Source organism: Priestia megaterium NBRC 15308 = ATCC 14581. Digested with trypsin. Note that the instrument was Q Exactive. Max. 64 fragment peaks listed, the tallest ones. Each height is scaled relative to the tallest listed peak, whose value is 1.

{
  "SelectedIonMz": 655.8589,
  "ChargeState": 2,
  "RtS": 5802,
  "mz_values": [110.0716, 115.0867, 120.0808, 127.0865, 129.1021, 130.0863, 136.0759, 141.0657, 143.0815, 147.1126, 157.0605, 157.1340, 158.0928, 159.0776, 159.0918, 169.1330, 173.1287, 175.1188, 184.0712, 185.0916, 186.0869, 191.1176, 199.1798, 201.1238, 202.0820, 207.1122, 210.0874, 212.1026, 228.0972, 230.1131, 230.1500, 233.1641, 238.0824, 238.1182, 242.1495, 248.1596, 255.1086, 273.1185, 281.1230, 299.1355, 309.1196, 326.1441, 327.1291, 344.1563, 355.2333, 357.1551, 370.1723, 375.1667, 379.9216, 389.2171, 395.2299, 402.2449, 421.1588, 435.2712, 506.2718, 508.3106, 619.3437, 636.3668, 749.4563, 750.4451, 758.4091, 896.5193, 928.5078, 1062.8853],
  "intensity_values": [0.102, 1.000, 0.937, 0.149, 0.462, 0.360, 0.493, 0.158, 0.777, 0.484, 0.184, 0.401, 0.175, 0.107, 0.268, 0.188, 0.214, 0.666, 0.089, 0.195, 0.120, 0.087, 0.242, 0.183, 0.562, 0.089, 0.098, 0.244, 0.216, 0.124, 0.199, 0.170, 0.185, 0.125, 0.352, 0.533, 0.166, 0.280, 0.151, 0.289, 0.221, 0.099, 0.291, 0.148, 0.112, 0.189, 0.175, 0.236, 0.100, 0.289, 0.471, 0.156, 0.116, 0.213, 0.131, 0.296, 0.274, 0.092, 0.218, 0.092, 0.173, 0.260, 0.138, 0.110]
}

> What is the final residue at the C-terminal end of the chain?
K, that is, lysine.

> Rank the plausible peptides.
AASNAFLQLFTK (almost certain, 99%)

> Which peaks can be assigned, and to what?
[(147.1126, "y1 +K"), (248.1596, "y2 +T"), (395.2299, "y3 +F"), (508.3106, "y4 +L"), (636.3668, "y5 +Q"), (749.4563, "y6 +L"), (896.5193, "y7 +F"), (143.0815, "b2 +AA"), (230.1131, "b3 +S"), (344.1563, "b4 +N"), (129.1021, "y1-H2O"), (130.0863, "y1-NH3"), (230.1500, "y2-H2O"), (619.3437, "y5-NH3"), (212.1026, "b3-H2O"), (326.1441, "b4-H2O"), (327.1291, "b4-NH3"), (115.0867, "a2"), (141.0657, "internal-AS-H2O"), (158.0928, "internal-NA-CO"), (159.0776, "internal-AS"), (184.0712, "internal-SN-H2O"), (186.0869, "internal-NA"), (202.0820, "internal-SN"), (242.1495, "internal-LQ"), (255.1086, "internal-ASN-H2O"), (273.1185, "internal-ASN"), (355.2333, "internal-LQL"), (389.2171, "internal-FLQ"), (120.0808, "F immonium")]

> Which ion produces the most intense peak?
m/z 115.0867 is identified as a2, representing the first 2 residues (AA), charge 1+, minus CO.

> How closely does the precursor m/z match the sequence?
The theoretical value, m/z 655.8588, yields a relative error of +0.2 ppm.

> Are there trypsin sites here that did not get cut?
There are none.

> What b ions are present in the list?
b2, b3 and b4.